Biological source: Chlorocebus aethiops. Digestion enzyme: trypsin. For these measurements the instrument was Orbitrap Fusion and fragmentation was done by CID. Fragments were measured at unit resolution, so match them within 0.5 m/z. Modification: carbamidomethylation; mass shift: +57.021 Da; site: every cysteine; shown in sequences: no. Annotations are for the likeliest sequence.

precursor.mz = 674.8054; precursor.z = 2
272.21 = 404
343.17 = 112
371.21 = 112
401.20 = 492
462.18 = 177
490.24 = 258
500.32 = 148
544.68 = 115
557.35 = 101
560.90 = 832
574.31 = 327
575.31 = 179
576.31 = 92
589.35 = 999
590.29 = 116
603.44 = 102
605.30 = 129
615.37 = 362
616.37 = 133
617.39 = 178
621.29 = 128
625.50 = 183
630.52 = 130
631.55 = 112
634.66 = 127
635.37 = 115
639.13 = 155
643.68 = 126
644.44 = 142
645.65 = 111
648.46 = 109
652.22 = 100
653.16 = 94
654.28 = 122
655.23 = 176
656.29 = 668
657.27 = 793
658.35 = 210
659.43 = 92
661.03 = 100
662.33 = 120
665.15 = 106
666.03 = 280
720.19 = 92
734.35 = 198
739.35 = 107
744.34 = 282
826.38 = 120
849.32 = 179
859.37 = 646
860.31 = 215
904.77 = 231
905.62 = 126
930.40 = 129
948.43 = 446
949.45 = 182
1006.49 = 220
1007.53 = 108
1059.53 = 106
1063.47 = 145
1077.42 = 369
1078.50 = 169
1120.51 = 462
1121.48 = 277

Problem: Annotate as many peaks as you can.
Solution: 560.90 y10++; 859.37 y7; 401.20 y3; 1120.51 y10; 948.43 b9; 272.21 y2; 1077.42 b10; 615.37 y5; 744.34 y6; 666.03 precursor-H2O++; 1121.48 y10 isotope; 490.24 b5; 1006.49 y8; 860.31 y7 isotope; 734.35 b7; 949.45 b9 isotope; 849.32 b8; 617.39 y11++; 462.18 a5; 1078.50 b10 isotope; 500.32 y4; 1063.47 y9; 616.37 y5 isotope; 605.30 b6; 930.40 b9-H2O; 343.17 b4; 1007.53 y8 isotope; 1059.53 b10-H2O

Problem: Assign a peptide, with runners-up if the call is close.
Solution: DLGGFDEDVEPR
Confidence in the match: 99%
Other possibilities: n/a

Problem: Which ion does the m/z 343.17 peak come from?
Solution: The signal at m/z 343.17 is annotated b4: the first 4 residues (DLGG), charge 1+.

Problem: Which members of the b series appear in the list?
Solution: b4, b5, b6, b7, b8, b9 and b10.

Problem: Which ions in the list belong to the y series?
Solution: y2, y3, y4, y5, y6, y7, y8, y9, y10 and y11.